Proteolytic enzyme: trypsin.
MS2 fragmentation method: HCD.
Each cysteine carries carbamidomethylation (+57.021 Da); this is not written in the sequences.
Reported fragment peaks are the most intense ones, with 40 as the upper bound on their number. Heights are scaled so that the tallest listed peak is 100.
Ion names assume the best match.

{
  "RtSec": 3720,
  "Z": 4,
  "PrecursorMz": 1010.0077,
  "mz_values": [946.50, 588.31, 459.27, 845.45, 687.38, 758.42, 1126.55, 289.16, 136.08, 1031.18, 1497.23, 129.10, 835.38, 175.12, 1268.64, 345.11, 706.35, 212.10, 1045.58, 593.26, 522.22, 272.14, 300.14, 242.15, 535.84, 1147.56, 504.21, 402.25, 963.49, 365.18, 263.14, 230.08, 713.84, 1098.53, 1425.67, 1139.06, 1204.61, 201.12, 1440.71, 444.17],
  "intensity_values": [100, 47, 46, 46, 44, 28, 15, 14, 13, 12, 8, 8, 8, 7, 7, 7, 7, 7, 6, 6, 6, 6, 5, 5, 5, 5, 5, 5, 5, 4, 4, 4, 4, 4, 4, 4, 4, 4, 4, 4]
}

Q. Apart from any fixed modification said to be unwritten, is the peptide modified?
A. None to report.

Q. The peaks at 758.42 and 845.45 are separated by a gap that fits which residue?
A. The spacing of 87.03 matches serine (S), whose residue mass is 87.03.

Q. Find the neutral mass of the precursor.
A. Taking the proton mass 1.00728 off the m/z and then multiplying by 4 gives 4036.002 Da.

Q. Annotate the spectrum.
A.
- 175.12: y1
- 289.16: y2
- 402.25: y3
- 459.27: y4
- 588.31: y5
- 687.38: y6
- 758.42: y7
- 845.45: y8
- 946.50: y9
- 1045.58: y10
- 522.22: b5
- 593.26: b6
- 706.35: b7
- 835.38: b8
- 963.49: b9
- 1126.55: b10
- 1425.67: b13
- 1147.56: b20^2
- 1031.18: b27^3
- 272.14: y2-NH3
- 212.10: b3-H2O
- 504.21: b5-H2O
- 1139.06: b20-NH3^2
- 201.12: internal TV
- 230.08: internal DN
- 242.15: internal LQ
- 263.14: internal YV
- 300.14: internal PMA
- 345.11: internal DDN
- 444.17: internal DDNV
- 136.08: Y immonium

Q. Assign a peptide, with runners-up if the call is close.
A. ASAYEALEKYPMAYVDYKTVLQIDDNVTSAVEGINR - very high

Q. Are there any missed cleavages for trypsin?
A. missed=2; after K9 and K18.